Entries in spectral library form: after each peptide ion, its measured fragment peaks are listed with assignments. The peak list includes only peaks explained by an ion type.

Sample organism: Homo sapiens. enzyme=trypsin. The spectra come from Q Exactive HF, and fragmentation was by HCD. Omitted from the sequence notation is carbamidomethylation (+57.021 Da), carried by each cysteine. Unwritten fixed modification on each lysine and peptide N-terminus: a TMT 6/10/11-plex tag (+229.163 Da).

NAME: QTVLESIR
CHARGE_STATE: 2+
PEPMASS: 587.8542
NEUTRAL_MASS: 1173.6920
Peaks
230.170  100 (whole tag) / 175.119  57 (y1) / 558.345  40 (b3) / 800.472  29 (b5) / 671.429  27 (b4) / 375.235  24 (y3) / 459.276  22 (b2) / 358.229  22 (b1) / 158.092  18 (y1-NH3) / 330.233  13 (a1)
887.505  13 (b6) / 817.477  11 (y7) / 869.492  8 (b6-H2O) / 530.350  7 (a3) / 617.362  7 (y5) / 271.176  7 (y2-NH3) / 112.087  7 (immonium R-NH3) / 716.430  6 (y6) / 358.210  6 (y3-NH3) / 540.335  5 (b3-H2O)
772.478  5 (a5) / 431.282  5 (a2) / 288.203  4 (y2)
Confidence: confident

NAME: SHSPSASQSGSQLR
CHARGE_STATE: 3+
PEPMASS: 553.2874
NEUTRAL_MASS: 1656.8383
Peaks
541.293  100 (b3) / 647.346  84 (y6) / 454.261  82 (b2) / 230.170  73 (whole tag) / 175.119  58 (y1) / 317.201  42 (b1) / 513.299  41 (a3) / 862.437  41 (y8) / 560.315  40 (y5) / 110.072  39 (immonium H)
426.266  33 (a2) / 758.377  33 (y7-NH3) / 354.187  32 (b5-H2O++) / 271.150  32 (b3++) / 167.081  31 (internal SP-H2O) / 157.097  30 (internal SP-CO) / 227.634  29 (b2++) / 775.405  25 (y7) / 523.282  23 (b3-H2O) / 363.192  22 (b5++)
216.098  22 (internal SQ) / 158.092  19 (y1-NH3) / 185.092  15 (internal SP) / 289.207  14 (a1) / 262.145  12 (b3-H2O++) / 242.148  12 (internal QL) / 503.293  12 (y4) / 159.076  11 (internal SA) / 198.087  11 (internal SQ-H2O) / 343.162  11 (internal SPSA)
725.379  10 (b5) / 319.676  10 (b4++) / 1020.509  10 (y10) / 436.250  9 (b2-H2O)
Confidence: confident

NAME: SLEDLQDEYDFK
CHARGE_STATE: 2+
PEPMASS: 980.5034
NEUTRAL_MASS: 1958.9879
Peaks
230.170  100 (whole tag) / 674.356  55 (b4) / 523.344  43 (y2) / 376.276  35 (y1) / 317.202  22 (b1) / 1030.525  13 (b7) / 559.329  13 (b3) / 430.286  13 (b2) / 136.076  11 (immonium Y) / 120.081  10 (immonium F)
289.207  9 (a1) / 930.477  8 (y5) / 638.371  8 (y3) / 801.434  7 (y4) / 402.292  6 (a2) / 915.499  6 (b6) / 531.335  6 (a3) / 1045.505  6 (y6) / 787.440  6 (b5) / 1286.646  5 (y8)
1437.658  4 (b10) / 1159.568  4 (b8) / 656.347  3 (b4-H2O)
Confidence: confident